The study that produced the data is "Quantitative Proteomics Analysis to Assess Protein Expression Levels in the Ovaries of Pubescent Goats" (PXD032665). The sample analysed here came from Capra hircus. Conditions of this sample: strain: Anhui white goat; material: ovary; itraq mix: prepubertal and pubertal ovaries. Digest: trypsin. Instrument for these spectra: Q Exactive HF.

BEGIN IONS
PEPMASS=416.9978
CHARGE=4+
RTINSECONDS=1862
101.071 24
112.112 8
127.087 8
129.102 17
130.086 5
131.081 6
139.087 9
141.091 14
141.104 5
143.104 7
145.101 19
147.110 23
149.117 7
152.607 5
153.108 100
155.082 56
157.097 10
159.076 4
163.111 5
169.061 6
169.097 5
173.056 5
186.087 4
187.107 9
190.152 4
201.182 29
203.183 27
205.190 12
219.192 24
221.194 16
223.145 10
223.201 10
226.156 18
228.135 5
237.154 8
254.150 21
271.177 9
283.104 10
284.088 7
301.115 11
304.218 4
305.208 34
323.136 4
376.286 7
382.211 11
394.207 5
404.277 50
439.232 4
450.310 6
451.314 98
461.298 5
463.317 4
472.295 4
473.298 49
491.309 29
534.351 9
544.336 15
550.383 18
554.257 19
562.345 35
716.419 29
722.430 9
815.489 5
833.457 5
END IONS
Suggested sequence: (+304.21)-VSAPGVQGDVK(+304.21)
P(correct): 99%
Runners-up: -
Mods: an iTRAQ 8-plex tag on the N-terminus and an iTRAQ 8-plex tag on K11
Calculated monoisotopic mass: 1663.9718 Da
Mass error: -5.8 ppm
Matched intensity: 45%
Bonds covered: 8 of 10
Protein match: AHNAK nucleoprotein (AHNAK, A0A452EQJ4)
Protein positions: 461-471
Order not fixed by the main ion series: P4-G5, G8-D9
Fragment assignments: 451.314 is y1 | 404.277 is b1 | 473.298 is b2-H2O | 562.345 is b3 | 305.208 is whole tag | 716.419 is b5 | 491.309 is b2 | 101.071 is immonium Q | 254.150 is int PGV | 554.257 is int PGVQGD | 550.383 is y2 | 544.336 is b3-H2O | 301.115 is int QGD | 722.430 is y4 | 534.351 is a3 | 376.286 is a1 | 815.489 is b6 | 833.457 is y5-NH3 | 463.317 is a2